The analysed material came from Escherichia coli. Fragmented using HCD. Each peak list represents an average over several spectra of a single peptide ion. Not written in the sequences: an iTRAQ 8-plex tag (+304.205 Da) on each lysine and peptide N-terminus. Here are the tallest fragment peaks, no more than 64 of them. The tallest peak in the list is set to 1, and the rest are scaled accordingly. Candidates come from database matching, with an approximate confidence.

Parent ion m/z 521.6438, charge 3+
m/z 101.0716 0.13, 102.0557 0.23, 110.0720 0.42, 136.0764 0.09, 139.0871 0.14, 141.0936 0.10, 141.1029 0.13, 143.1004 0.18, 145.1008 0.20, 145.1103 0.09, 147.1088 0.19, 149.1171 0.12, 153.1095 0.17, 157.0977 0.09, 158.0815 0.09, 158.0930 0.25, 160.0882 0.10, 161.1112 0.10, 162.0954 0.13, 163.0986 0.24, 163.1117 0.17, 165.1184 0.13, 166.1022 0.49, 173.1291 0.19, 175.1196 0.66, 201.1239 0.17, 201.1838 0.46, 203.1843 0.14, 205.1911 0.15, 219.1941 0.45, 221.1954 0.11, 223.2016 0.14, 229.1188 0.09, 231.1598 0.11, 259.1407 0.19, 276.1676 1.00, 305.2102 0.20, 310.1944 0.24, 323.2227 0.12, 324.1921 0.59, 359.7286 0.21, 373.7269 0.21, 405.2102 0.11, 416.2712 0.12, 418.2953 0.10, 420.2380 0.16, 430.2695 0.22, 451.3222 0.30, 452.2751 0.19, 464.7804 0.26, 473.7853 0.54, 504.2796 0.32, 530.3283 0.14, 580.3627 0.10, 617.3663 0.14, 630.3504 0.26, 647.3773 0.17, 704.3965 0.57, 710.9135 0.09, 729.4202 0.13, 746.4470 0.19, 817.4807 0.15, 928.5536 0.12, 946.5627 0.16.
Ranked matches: {"RGEVISIVETR": "99%"}
Modified residues: only the fixed ones
Formula: C60[13C]7H119N20[15N]O21
Calculated monoisotopic mass: 1561.9095 Da
Cleavages seen: 9 of 10
From protein: Periplasmic nitrate reductase (napA, P33937)
Residues: 770-780
Order taken from the database: G2-E3
Ions assigned: 175.1196 = y(1), 276.1676 = y(2), 405.2102 = y(3), 504.2796 = y(4), 617.3663 = y(5), 704.3965 = y(6), 817.4807 = y(7), 231.1598 = b(1)²⁺, 647.3773 = b(3), 324.1921 = b(3)²⁺, 746.4470 = b(4), 373.7269 = b(4)²⁺, 430.2695 = b(5)²⁺, 946.5627 = b(6), 473.7853 = b(6)²⁺, 530.3283 = b(7)²⁺, 158.0930 = y(1)-NH3, 259.1407 = y(2)-NH3, 630.3504 = b(3)-NH3, 729.4202 = b(4)-NH3, 928.5536 = b(6)-H2O, 464.7804 = b(6)-H2O²⁺, 173.1291 = internal IS-CO, 201.1239 = internal IS, 229.1188 = internal EV, 102.0557 = imm. E, 305.2102 = intact tag